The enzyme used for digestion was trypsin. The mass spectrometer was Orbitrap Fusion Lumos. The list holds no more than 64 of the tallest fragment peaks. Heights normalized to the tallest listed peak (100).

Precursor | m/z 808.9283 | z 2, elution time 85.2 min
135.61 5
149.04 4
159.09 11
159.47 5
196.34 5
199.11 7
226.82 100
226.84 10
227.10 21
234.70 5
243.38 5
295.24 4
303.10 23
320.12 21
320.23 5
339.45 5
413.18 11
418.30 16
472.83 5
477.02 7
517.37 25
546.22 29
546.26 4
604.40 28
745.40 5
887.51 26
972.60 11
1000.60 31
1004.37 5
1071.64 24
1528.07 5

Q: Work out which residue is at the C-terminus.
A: Residue: aspartate (D).

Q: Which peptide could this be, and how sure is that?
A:
1. (tmtpro)-LVSPEGLAPEWD (prob. 99%)

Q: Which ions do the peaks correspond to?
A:
159.09	W immonium
199.11	int. PE-CO
227.10	int. PE
320.12	y2
413.18	int. PEW
418.30	b1
517.37	b2
546.22	y4
604.40	b3
887.51	b6
972.60	a7
1000.60	b7
1071.64	b8

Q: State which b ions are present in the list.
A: b1, b2, b3, b6, b7 and b8.

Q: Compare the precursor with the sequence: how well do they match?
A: Since the calculated m/z is 808.9282, the error works out to +0.1 ppm.